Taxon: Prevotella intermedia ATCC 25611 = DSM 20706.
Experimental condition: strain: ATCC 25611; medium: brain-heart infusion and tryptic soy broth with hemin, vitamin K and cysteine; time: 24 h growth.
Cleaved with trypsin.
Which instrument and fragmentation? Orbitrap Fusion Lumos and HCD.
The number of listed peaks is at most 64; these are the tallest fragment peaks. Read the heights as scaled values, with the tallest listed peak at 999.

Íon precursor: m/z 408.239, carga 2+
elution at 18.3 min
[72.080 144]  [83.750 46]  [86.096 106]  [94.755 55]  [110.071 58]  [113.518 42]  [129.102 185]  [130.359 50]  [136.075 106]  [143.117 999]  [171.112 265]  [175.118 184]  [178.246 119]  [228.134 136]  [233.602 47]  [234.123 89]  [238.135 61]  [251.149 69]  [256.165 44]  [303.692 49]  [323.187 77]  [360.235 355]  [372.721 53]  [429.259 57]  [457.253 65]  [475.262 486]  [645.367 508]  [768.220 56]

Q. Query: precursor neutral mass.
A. Neutral mass: 814.463 Da; formula: (m/z − 1.00728) × 2.

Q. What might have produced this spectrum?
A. AVGIN(deam)GKR (0.99)

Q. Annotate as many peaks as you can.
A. 175.118 y1, 360.235 y3, 475.262 y4, 238.135 y4^2, 645.367 y6, 323.187 y6^2, 372.721 y7^2, 171.112 b2, 228.134 b3, 457.253 y4-H2O, 143.117 a2, 72.080 immonium V, 86.096 immonium L/I